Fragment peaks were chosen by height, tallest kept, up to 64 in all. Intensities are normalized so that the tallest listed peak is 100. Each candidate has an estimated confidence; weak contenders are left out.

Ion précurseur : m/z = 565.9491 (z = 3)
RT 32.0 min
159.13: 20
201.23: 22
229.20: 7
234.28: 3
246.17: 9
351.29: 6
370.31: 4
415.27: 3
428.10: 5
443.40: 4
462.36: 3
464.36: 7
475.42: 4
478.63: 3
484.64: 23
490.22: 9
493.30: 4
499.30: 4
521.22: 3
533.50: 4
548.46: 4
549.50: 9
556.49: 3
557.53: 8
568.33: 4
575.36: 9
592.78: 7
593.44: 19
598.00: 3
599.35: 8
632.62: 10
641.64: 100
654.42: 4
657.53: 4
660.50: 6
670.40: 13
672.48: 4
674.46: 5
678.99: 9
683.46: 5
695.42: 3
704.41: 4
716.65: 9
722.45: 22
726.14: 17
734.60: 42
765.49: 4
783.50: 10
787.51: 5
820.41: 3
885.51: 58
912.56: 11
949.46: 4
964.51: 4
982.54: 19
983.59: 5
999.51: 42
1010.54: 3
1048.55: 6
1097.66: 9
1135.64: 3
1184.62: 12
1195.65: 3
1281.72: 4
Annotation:
y2 +SK	234.28
y4 +EV	462.36
y6 +AH	670.40
y7 +I	783.50
y8 +E	912.56
y11 +SNA	1184.62
y11^2	592.78
y12 +P	1281.72
y12^2	641.64
y13^2 +W	734.60
y13^3	490.22
b2 +DI	229.20
b3 +W	415.27
y7-H2O	765.49
y12-H2O^2	632.62
b6-H2O	695.42
a2	201.23
a8	885.51
y10^2 or b10^2	549.50
y10 or b10	1097.66
Imm-W	159.13
Proposed peptide: DIWPSNAEIAHEVSK, probability 99%
Elemental formula: C75H114N20O25 | Monoisotopic mass: 1694.8264 Da | Intensity explained: 53% | Measured neutral mass: 1694.825 Da | Order not shown by the fragments: D1-I2, S5-A7, A10-H11, E12-V13, S14-K15

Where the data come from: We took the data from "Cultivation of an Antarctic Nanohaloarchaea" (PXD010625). Recorded for this sample: run type: fraction series; organism: Candidatus Nanohaloarchaeum antarcticus with Halorubrum lacusprofundi (enrichment co-culture); material: cells (whole cell protein extract); extract: SDS-PAGE gel slice, in-gel trypsin digest; fraction: gel slice 95-175 kDa. The digesting enzyme was trypsin. Acquisition instrument: Orbitrap Fusion Lumos. The fragment scans are low resolution (about ±0.5 m/z).